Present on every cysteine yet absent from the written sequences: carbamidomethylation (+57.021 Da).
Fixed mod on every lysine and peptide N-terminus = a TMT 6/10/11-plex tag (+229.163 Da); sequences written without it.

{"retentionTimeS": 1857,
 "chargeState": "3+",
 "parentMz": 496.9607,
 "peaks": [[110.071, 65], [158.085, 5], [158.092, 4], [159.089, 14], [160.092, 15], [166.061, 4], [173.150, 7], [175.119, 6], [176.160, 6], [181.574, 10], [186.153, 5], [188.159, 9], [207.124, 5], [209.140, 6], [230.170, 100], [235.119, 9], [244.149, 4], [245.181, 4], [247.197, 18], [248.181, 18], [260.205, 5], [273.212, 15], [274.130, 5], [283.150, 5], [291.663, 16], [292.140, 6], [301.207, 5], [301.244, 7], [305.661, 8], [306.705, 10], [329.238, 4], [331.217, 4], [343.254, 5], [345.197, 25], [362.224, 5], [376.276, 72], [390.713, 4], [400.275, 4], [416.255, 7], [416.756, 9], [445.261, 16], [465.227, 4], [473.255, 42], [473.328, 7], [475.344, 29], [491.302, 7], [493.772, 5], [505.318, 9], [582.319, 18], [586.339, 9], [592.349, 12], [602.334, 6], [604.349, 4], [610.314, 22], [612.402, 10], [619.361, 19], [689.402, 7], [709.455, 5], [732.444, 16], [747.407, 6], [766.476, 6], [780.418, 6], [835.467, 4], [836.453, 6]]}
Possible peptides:
* DQHLGPHVK: very high, 99%
PTMs: only the fixed ones
Theoretical neutral mass: 1487.8614 Da
Error: -0.8 ppm
Bond coverage: 8 of 8
Protein: RIMS-binding protein 2 (Rimbp2, Q80U40)
Residues: 624-632
Species: Mus musculus
Measured neutral mass: 1487.860 Da
Labelled peaks: H immonium = 110.071; int(PH-CO) = 207.124; tag ion = 230.170; int(PH) = 235.119; int(GPH) = 292.140; b3++ = 305.661; y3++ = 306.705; b1 = 345.197; y1 = 376.276; b5++ = 390.713; a2 = 445.261; b2 = 473.255; y2 = 475.344; a3 = 582.319; b3 = 610.314; y3 = 612.402; y4 = 709.455; y5 = 766.476; b5 = 780.418

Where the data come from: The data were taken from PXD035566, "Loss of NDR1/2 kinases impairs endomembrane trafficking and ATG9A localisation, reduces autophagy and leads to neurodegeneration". Origin (species): Mus musculus. Hippocampus lysis, trypsin digestion, TMT 10-plex labelling, pooling, C18 cleanup, sequential TiO2/Fe-NTA phosphoenrichment (flow-through for total proteome), high-pH reversed-phase fractionation; DDA on Orbitrap Eclipse with HCD MS2 or SPS MS3. Recorded for this sample: strain: C57BL/6J background; material: hippocampus; time: postnatal day 20; extract: total proteome (phospho-enrichment flow-through), high-pH reversed-phase fraction; tmt mix: 5 control and 5 Ndr1/2 double knockout hippocampi; fraction: high-pH fraction 4. Proteins were subjected to digestion with trypsin. For these measurements the instrument was Orbitrap Eclipse and fragmentation was done by HCD.